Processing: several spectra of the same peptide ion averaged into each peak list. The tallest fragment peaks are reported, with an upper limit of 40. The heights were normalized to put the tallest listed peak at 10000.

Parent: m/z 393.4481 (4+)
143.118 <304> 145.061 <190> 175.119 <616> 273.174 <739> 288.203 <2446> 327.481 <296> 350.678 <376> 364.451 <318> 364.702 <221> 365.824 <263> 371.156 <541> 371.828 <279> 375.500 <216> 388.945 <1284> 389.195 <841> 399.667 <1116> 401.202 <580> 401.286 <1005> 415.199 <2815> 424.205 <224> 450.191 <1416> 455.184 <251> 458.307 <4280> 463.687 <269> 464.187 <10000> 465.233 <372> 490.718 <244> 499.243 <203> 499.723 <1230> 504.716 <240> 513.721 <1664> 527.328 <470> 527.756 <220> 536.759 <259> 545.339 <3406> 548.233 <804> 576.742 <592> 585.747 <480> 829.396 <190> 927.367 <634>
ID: (itraq4)-SRS(ph)GEGEVSGLLR (0.60) or (itraq4)-S(ph)RSGEGEVSGLLR (0.35)
The doubt is over which residue is modified.
Protein: Transcription intermediary factor 1-beta (Trim28, Q62318)
Protein positions: 471-483
Organism: Mus musculus
Peaks accounted for (top candidate): 145.06 is int(SG) | 175.12 is y_1 | 273.17 is y_5++ | 288.20 is y_2 | 350.68 is b_6-H3PO4++ | 371.16 is b_5++ | 388.95 is parent-H2O++++ | 389.20 is parent-H2O++++ isotope | 399.67 is b_6++ | 401.29 is y_3 | 415.20 is b_7-H3PO4++ | 455.18 is b_7-H2O++ | 458.31 is y_4 | 464.19 is b_7++ | 504.72 is b_8-H2O++ | 513.72 is b_8++ | 527.33 is y_5-H2O | 536.76 is b_10-H3PO4++ | 545.34 is y_5 | 548.23 is b_9-H2O++ | 576.74 is b_10-H2O++ | 585.75 is b_10++ | 829.40 is b_7-H3PO4 | 927.37 is b_7

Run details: The sample was obtained from Mus musculus. Precursor fragmentation: HCD.